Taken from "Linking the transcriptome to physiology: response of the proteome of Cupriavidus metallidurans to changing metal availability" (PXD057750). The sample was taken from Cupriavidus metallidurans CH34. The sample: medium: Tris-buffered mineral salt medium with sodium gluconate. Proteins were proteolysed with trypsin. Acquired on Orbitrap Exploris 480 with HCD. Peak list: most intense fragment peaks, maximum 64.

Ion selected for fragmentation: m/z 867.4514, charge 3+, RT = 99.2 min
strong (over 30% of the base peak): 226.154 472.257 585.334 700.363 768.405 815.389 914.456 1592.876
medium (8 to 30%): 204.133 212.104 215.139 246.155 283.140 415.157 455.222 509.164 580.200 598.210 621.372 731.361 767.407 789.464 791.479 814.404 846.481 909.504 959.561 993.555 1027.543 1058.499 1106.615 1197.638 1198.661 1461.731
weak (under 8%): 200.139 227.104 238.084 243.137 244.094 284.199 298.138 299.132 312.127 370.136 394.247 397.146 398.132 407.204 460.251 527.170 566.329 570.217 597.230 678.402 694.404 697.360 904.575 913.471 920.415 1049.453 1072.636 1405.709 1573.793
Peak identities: {"int(PN)": 212.104, "int(PK)": 226.154, "int(PE)": 227.104, "int(NE)": 244.094, "y2": 246.155, "int(PNA)": 283.140, "int(EAP)": 298.138, "int(PAPK)": 394.247, "b5-H2O": 397.146, "b5-NH3": 398.132, "b5": 415.157, "y4-NH3": 455.222, "y4": 472.257, "b6-NH3": 527.170, "int(PNALGL)": 566.329, "y5": 585.334, "b7-H2O": 597.230, "b7-NH3": 598.210, "int(PKPNAL)": 621.372, "y6": 700.363, "y7": 815.389, "y17²⁺": 909.504, "y8": 914.456, "y19²⁺": 993.555, "y9": 1027.543, "y11": 1197.638, "b17": 1573.793, "y15": 1592.876}
Proposed peptide: GGGNEEAPAPKPNALGLIVN[Deamidated]DIPEAR - good, 90%
Mass error: +3.1 ppm; Protein: Probable periplasmic serine endoprotease DegP-like (mucD, Q1LKM7); Residues: 398-423; Species: Cupriavidus metallidurans; Measured neutral mass: 2599.332 Da